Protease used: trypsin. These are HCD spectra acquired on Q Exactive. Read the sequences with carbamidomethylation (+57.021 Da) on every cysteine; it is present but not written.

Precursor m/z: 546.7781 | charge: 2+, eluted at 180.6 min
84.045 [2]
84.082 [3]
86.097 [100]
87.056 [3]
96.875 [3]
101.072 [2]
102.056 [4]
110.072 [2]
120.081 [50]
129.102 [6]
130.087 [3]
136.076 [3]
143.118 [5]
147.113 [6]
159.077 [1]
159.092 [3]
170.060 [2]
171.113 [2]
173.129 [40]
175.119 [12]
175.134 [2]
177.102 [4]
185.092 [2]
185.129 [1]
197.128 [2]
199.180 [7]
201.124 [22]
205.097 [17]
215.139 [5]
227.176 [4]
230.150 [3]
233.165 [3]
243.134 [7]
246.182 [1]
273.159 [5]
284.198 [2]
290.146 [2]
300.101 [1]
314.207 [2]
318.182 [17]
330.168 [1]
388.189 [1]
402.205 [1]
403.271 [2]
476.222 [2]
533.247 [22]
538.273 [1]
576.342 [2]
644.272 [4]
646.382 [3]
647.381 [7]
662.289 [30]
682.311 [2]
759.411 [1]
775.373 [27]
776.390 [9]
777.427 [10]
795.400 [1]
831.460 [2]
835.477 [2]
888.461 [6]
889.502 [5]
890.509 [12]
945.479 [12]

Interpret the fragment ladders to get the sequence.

With m/z 546.7781 and charge 2+, the precursor has a neutral mass of 1091.542 Da.

From the C-terminus, the y series, with water plus one proton (19.018) as its origin:
y1 175.119: +156.101 = R
y2 290.146: +115.027 = D
y3 476.222: +186.076 = W
y4 533.247: +57.025 = G
y5 662.289: +129.042 = E
y6 775.373: +113.084 = L/I
y7 888.461: +113.088 = L/I
y8 945.479: +57.018 = G
The last y ion falls 147.07 short of MH+, which corresponds to F

The b series is read from the N-terminus and starts from a proton (1.007):
b2 205.097: +204.090 = tentatively F + G, order unknown
b3 318.182: +113.085 = L/I

Record: peptide FGLLEGWDR, matched; mass 1091.540 Da, calculated. Note that the steps do not separate L from I.

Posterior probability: 99%
Fragment assignments:
mz,ion
84.045,immonium E-18
86.097,immonium L/I
102.056,immonium E
120.081,immonium F
143.118,internal GL-28
159.092,immonium W
171.113,internal GL
175.119,y1
177.102,a2
199.180,internal LL-28
205.097,b2
215.139,internal LE-28
227.176,internal LL
243.134,internal LE
284.198,internal GLL
290.146,y2
318.182,b3
388.189,y6^2
476.222,y3
533.247,y4
662.289,y5
775.373,y6
888.461,y7
945.479,y8